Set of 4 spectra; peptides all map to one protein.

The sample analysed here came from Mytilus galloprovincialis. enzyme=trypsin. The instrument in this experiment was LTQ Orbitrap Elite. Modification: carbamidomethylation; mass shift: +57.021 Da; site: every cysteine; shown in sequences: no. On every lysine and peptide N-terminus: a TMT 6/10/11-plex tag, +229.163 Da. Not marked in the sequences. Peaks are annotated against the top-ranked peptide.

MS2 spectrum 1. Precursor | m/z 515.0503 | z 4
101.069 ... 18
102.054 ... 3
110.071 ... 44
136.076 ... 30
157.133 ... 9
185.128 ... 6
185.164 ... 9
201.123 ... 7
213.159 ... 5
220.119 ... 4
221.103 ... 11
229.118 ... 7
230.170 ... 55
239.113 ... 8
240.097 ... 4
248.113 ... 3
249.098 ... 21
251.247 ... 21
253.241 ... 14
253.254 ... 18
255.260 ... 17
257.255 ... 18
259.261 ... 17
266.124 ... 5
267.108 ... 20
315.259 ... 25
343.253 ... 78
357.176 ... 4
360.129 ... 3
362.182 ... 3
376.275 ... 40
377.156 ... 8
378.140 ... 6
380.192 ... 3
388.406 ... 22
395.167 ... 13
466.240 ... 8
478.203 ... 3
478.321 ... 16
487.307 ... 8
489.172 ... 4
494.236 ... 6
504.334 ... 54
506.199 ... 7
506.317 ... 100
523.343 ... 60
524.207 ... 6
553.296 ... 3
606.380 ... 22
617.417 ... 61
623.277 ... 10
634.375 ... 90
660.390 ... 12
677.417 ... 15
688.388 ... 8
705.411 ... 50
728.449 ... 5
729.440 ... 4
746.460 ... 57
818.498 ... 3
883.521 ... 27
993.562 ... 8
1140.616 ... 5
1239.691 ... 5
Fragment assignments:
376.275,y_1 +K
504.334,y_2 +Q
617.417,y_3 +I
746.460,y_4 +E
883.521,y_5 +H
1140.616,y_7 +EQ
1239.691,y_8 +V
343.253,b_1 +L
506.317,b_2 +Y
634.375,b_3 +Q
705.411,b_4 +A
818.498,b_5 +I
487.307,y_2-NH3
728.449,y_4-H2O
729.440,y_4-NH3
993.562,y_6-H2O
688.388,b_4-NH3
315.259,a_1
478.321,a_2
606.380,a_3
677.417,a_4
157.133,internal-AI-CO
185.128,internal-AI
185.164,internal-IV-CO
201.123,internal-VE-CO
213.159,internal-IV
229.118,internal-VE
239.113,internal-HE-CO
249.098,internal-HE-H2O
266.124,internal-QH
267.108,internal-HE
357.176,internal-VEQ
362.182,internal-HEI-H2O
377.156,internal-EQH-H2O
380.192,internal-HEI
395.167,internal-EQH
494.236,internal-VEQH
524.207,internal-EQHE
102.054,imm E
110.071,imm H
136.076,imm Y
230.170,cleaved tag
Possible identities: {"LYQAIVEQHEIQK": "99%"}

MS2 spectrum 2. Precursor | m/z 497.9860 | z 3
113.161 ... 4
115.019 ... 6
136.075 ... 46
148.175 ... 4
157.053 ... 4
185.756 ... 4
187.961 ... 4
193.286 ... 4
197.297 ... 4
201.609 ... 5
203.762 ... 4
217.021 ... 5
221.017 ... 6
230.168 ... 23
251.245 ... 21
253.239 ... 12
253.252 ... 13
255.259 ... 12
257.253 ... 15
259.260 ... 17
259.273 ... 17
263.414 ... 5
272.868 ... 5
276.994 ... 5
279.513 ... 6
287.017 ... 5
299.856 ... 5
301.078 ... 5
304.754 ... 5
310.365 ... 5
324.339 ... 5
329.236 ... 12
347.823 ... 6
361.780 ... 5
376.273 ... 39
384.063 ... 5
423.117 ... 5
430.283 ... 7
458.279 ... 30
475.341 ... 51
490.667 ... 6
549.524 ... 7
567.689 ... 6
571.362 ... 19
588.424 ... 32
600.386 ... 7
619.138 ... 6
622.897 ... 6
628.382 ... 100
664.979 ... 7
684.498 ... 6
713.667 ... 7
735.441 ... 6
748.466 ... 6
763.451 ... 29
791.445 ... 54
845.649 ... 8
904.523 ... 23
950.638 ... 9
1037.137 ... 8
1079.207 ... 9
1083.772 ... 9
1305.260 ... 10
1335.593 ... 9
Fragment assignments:
376.273,y_1 +K
475.341,y_2 +V
588.424,y_3 +L
329.236,b_1 +V
458.279,b_2 +E
571.362,b_3 +L
628.382,b_4 +G
791.445,b_5 +Y
904.523,b_6 +L
430.283,a_2
600.386,a_4
763.451,a_5
136.075,imm Y
230.168,cleaved tag
Possible identities: {"VELGYLLVK": "99%"}

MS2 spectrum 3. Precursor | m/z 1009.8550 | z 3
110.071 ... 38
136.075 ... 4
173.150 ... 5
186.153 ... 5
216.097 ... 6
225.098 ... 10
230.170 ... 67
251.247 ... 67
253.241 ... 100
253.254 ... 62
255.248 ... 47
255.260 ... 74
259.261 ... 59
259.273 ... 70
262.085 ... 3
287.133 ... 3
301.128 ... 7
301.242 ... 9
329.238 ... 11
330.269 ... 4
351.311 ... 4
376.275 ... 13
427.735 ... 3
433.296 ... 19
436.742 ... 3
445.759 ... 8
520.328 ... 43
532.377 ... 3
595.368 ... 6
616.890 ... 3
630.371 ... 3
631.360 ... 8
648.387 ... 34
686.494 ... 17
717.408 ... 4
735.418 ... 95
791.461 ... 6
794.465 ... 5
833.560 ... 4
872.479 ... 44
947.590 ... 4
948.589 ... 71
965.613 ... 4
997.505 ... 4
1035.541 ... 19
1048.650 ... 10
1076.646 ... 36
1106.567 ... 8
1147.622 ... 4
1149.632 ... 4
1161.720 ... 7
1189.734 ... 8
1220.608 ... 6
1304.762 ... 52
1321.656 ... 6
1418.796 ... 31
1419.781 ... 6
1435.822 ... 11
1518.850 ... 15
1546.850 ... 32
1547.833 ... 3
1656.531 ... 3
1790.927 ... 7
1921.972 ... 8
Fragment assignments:
376.275,y_1 +K
433.296,y_2 +G
520.328,y_3 +S
648.387,y_4 +Q
735.418,y_5 +S
872.479,y_6 +H
436.742,y_6++
1035.541,y_7 +Y
1106.567,y_8 +A
1220.608,y_9 +N
1321.656,y_10 +T
329.238,b_1 +V
686.494,b_2 +K
833.560,b_3 +F
948.589,b_4 +D
1076.646,b_5 +Q
1189.734,b_6 +I
595.368,b_6++
1304.762,b_7 +D
1418.796,b_8 +N
1546.850,b_9 +Q
1921.972,b_12 +CTN
630.371,y_4-H2O
631.360,y_4-NH3
717.408,y_5-H2O
427.735,y_6-H2O++
1790.927,b_11-NH3
301.242,a_1
1048.650,a_5
216.097,internal-TN
225.098,internal-HS
262.085,internal-CT
287.133,internal-TNA
301.128,internal-YH
110.071,imm H
136.075,imm Y
230.170,cleaved tag
Possible identities: {"VKFDQIDNQCTNAYHSQSGK": "99%"}

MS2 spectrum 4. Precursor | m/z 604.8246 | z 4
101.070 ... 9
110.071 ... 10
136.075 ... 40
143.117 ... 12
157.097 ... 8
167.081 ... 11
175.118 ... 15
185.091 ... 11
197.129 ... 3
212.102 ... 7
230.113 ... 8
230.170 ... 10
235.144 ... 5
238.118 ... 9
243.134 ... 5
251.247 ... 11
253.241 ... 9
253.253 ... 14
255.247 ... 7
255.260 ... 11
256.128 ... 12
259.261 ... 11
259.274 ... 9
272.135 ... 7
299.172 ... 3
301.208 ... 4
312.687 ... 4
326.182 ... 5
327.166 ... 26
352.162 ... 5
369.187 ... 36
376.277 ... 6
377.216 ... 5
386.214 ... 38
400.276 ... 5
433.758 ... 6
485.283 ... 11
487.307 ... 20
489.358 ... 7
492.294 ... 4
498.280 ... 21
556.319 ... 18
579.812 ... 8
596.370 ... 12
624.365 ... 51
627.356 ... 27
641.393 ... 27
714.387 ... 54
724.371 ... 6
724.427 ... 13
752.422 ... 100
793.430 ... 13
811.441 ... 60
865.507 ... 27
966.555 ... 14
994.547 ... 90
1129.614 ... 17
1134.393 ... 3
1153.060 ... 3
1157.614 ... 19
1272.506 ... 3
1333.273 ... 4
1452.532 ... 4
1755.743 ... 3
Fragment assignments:
175.118,y_1 +R
386.214,y_3 +PN
485.283,y_4 +V
556.319,y_5 +A
627.356,y_6 +A
714.387,y_7 +S
811.441,y_8 +P
301.208,b_1 +A
400.276,b_2 +V
487.307,b_3 +S
624.365,b_4 +H
312.687,b_4++
752.422,b_5 +Q
865.507,b_6 +L
994.547,b_7 +E
1157.614,b_8 +Y
272.135,y_2-NH3
369.187,y_3-NH3
793.430,y_8-H2O
596.370,a_4
724.427,a_5
966.555,a_7
1129.614,a_8
157.097,internal-PS-CO
167.081,internal-PS-H2O
185.091,internal-PS
197.129,internal-VP
212.102,internal-PN
230.113,internal-SAA
238.118,internal-PSA-H2O
243.134,internal-LE
256.128,internal-PSA
327.166,internal-PSAA
101.070,imm Q
110.071,imm H
136.075,imm Y
230.170,cleaved tag
Possible identities: {"AVSHQLEYVYSVPSAAVPNR": "99%"}

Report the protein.
Uncharacterized protein (MGAL_10B060635, A0A8B6GB76).

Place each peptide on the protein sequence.
AVSHQLEYVYSVPSAAVPNR (138-157), LYQAIVEQHEIQK (176-188), VELGYLLVK (222-230), VKFDQIDNQCTNAYHSQSGK (252-271).

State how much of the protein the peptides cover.
Of 428 residues, they cover 62 (14%).